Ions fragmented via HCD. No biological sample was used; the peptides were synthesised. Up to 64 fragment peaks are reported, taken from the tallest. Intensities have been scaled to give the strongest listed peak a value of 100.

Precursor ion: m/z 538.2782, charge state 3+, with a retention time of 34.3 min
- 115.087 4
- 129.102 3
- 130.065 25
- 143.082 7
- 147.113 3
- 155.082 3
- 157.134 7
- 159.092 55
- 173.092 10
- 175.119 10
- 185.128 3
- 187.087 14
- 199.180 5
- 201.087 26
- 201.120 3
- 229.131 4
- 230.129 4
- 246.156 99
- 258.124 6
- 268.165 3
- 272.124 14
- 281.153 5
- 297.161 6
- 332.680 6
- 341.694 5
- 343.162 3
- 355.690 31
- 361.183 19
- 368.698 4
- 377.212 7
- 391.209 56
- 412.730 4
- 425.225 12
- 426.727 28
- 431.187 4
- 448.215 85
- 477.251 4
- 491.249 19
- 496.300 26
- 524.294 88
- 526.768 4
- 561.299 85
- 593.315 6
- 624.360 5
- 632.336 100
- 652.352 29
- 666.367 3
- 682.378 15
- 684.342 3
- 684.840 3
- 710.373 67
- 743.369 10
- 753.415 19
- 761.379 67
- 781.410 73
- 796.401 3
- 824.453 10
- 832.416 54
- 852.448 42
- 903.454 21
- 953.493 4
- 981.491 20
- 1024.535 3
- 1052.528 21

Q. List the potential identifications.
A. {"RGPGGVWAAEAISDAR": "99%"}

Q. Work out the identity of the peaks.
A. 115.087 is internal AA-CO, 143.082 is internal AA, 155.082 is internal GP, 157.134 is internal AI-CO, 159.092 is immonium W, 173.092 is internal AE-CO, 175.119 is y1, 185.128 is internal AI, 201.087 is internal AE, 229.131 is y2-NH3, 230.129 is internal WA-CO, 246.156 is y2, 258.124 is internal WA, 272.124 is internal AAE, 281.153 is y5 2+, 343.162 is internal AAEA, 355.690 is b7 2+, 361.183 is y3, 391.209 is b8 2+, 425.225 is b5, 426.727 is b9 2+, 431.187 is y4-NH3, 448.215 is y4, 491.249 is b10 2+, 496.300 is a6, 524.294 is b6, 526.768 is b11 2+, 561.299 is y5, 632.336 is y6, 682.378 is a7, 684.342 is b14 2+, 684.840 is b14 2+ isotope, 710.373 is b7, 743.369 is y7-H2O, 753.415 is a8, 761.379 is y7, 781.410 is b8, 824.453 is a9, 832.416 is y8, 852.448 is b9, 903.454 is y9, 953.493 is a10, 981.491 is b10, 1024.535 is a11, 1052.528 is b11

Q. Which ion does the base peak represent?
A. The peak at m/z 632.336 is y6: the last 6 residues (AISDAR), charge 1+.

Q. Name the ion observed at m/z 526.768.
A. m/z 526.768 is labelled b11 2+, which refers to the first 11 residues (RGPGGVWAAEA), charge 2+.

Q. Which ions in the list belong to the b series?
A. b5, b6, b7, b8, b9, b10, b11 and b14.